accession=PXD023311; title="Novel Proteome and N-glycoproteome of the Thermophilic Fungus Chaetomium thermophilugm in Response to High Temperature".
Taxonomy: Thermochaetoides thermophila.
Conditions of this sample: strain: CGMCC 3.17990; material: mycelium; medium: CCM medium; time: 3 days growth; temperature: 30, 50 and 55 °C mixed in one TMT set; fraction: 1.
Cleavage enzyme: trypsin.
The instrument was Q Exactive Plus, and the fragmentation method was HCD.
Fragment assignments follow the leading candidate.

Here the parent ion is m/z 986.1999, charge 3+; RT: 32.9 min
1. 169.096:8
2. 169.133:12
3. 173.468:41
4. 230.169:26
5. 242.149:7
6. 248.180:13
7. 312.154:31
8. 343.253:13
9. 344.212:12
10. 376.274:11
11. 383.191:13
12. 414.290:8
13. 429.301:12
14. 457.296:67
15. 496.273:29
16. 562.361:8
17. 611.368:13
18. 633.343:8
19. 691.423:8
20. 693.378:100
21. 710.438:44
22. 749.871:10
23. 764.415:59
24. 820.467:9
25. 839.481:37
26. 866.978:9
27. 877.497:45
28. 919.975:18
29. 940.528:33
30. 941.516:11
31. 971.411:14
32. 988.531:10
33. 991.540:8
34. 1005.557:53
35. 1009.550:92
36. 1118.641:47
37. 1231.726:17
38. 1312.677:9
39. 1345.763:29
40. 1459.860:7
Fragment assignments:
693.378  y7
457.296  b2
764.415  y8
1005.557  y10
1118.641  y11
877.497  y9
710.438  b5
839.481  b6
940.528  b7
1345.763  y13
230.169  intact tag
1231.726  y12
383.191  int(PGVE)
611.368  b4
429.301  a2
344.212  b1
988.531  y10-NH3
1312.677  b10
169.096  int(AP)
242.149  int(LQ)
Peptide matches:
- [TMT6plex]-NIPGVETC[Carbamidomethyl]P[Oxidation]VDALNLLQLAPGGHLGR	70%
- something unlisted	30%
Precursor neutral mass: 2955.578 Da